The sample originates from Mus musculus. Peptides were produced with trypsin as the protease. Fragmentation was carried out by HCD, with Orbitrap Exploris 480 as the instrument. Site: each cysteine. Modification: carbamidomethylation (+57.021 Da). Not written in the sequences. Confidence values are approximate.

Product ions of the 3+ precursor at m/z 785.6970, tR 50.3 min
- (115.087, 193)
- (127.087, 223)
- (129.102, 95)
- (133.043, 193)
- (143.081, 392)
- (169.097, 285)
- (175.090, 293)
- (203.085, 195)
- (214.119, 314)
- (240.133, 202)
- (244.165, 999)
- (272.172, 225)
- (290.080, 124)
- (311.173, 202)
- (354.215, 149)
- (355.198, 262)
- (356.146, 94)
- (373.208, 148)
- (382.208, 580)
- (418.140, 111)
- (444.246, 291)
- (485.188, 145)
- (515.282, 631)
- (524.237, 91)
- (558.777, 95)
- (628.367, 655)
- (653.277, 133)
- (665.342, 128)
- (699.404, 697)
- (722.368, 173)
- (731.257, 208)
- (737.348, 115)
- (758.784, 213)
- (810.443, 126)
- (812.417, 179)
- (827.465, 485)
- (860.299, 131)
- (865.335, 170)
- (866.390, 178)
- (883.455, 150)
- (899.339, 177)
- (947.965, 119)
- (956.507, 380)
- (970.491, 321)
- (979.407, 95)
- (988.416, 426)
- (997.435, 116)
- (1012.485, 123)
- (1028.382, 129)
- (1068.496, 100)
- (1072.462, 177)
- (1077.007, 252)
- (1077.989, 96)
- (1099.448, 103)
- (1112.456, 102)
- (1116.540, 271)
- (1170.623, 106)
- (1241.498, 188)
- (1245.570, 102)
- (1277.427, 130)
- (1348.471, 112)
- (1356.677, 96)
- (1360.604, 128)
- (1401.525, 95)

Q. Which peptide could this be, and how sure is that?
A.
* AMEEGVNHMWTVSAFQQHPR [99%]

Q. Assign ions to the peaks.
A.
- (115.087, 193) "none"
- (127.087, 223) "none"
- (129.102, 95) "none"
- (133.043, 193) "none"
- (143.081, 392) "none"
- (169.097, 285) "none"
- (175.090, 293) "a_2"
- (203.085, 195) "b_2"
- (214.119, 314) "none"
- (240.133, 202) "none"
- (244.165, 999) "none"
- (272.172, 225) "y_2"
- (290.080, 124) "none"
- (311.173, 202) "none"
- (354.215, 149) "none"
- (355.198, 262) "none"
- (356.146, 94) "none"
- (373.208, 148) "none"
- (382.208, 580) "none"
- (418.140, 111) "none"
- (444.246, 291) "none"
- (485.188, 145) "none"
- (515.282, 631) "none"
- (524.237, 91) "none"
- (558.777, 95) "none"
- (628.367, 655) "none"
- (653.277, 133) "none"
- (665.342, 128) "y_5"
- (699.404, 697) "none"
- (722.368, 173) "none"
- (731.257, 208) "none"
- (737.348, 115) "none"
- (758.784, 213) "none"
- (810.443, 126) "none"
- (812.417, 179) "y_6"
- (827.465, 485) "none"
- (860.299, 131) "none"
- (865.335, 170) "none"
- (866.390, 178) "none"
- (883.455, 150) "y_7"
- (899.339, 177) "none"
- (947.965, 119) "y_16^2"
- (956.507, 380) "none"
- (970.491, 321) "y_8"
- (979.407, 95) "none"
- (988.416, 426) "none"
- (997.435, 116) "none"
- (1012.485, 123) "y_17^2"
- (1028.382, 129) "none"
- (1068.496, 100) "y_18-17^2"
- (1072.462, 177) "none"
- (1077.007, 252) "y_18^2"
- (1077.989, 96) "none"
- (1099.448, 103) "none"
- (1112.456, 102) "none"
- (1116.540, 271) "none"
- (1170.623, 106) "none"
- (1241.498, 188) "none"
- (1245.570, 102) "none"
- (1277.427, 130) "none"
- (1348.471, 112) "none"
- (1356.677, 96) "y_11"
- (1360.604, 128) "none"
- (1401.525, 95) "none"
Further peaks fit a co-eluting peptide: AAAPAPEEEMDECEQALAAEPK [z=3] - 143.081 [b_2] | 214.119 [b_3] | 244.165 [y_2] | 311.173 [b_4] | 373.208 [y_3] | 382.208 [b_5] | 444.246 [y_4] | 515.282 [y_5] | 628.367 [y_6] | 699.404 [y_7] | 737.348 [b_8] | 827.465 [y_8] | 866.390 [b_9] | 956.507 [y_9] | 997.435 [b_10] | 1112.456 [b_11] | 1116.540 [y_10] | 1241.498 [b_12] | 1360.604 [y_12] | 1401.525 [b_13]